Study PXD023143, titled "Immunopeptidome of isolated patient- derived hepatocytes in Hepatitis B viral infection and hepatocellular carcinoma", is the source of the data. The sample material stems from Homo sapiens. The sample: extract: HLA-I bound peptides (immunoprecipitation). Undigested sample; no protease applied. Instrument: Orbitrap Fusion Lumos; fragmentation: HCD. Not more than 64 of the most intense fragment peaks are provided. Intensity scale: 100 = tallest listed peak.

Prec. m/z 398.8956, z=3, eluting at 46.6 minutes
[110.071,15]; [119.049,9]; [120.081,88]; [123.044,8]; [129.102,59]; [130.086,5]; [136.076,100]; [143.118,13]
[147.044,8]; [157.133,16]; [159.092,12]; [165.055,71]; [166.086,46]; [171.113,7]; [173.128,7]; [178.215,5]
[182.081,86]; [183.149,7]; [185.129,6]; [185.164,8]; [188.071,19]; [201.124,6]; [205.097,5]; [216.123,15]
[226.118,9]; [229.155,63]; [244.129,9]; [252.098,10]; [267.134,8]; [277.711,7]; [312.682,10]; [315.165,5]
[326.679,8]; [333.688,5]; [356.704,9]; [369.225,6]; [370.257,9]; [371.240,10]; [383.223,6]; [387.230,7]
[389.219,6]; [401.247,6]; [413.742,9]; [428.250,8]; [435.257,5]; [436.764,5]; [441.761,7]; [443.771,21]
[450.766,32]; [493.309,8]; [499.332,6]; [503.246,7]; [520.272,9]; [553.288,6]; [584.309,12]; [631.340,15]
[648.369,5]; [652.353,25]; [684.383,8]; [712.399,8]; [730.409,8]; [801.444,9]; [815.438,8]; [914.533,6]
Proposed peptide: KDATSKVALVY
Reliability: very strong, 99%
Competing matches: none
Elemental formula: C54H91N13O17
Theoretical neutral mass: 1193.6656 Da
Matched intensity: 26%
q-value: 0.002
Protein's organism: Homo sapiens
Order taken from the database: K1-D2, T4-S5
What each peak is:
* 136.076 = Y immonium
* 182.081 = y1
* 631.340 = b6
* 226.118 = b2-H2O
* 244.129 = b2
* 801.444 = b8
* 356.704 = b7-H2O(2+)
* 730.409 = b7
* 712.399 = b7-H2O
* 503.246 = b5
* 914.533 = b9
* 315.165 = b3